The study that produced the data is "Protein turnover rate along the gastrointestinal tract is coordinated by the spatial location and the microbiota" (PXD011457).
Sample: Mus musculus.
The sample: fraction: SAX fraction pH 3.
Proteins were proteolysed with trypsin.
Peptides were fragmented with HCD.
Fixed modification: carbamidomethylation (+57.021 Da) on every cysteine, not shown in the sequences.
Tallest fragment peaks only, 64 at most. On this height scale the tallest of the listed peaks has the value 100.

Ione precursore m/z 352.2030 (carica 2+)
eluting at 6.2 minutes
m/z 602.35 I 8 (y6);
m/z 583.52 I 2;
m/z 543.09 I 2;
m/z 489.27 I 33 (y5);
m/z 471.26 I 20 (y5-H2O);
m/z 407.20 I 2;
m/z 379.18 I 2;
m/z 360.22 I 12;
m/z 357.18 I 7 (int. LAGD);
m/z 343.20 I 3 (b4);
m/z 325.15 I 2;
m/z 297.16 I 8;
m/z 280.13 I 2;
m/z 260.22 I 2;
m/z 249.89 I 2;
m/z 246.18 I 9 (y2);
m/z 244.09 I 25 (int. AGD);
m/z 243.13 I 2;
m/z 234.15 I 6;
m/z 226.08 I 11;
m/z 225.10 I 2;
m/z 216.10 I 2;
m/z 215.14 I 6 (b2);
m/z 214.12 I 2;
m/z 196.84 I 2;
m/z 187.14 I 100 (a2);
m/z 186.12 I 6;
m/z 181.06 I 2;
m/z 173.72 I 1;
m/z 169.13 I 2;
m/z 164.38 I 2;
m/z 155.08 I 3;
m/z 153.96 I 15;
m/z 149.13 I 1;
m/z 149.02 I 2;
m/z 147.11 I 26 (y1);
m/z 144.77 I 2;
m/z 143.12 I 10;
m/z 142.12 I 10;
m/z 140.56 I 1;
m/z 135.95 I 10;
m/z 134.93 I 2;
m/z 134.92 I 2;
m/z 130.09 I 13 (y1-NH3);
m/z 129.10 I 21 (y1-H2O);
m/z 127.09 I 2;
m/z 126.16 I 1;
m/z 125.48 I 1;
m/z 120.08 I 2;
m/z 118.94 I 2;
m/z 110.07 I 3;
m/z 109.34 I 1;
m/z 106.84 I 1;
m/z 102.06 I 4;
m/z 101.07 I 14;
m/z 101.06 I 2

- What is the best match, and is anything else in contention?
  TLAGDVK, strong, 95%

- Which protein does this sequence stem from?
  AKT-interacting protein (Aktip, Q64362), residues 22 to 28.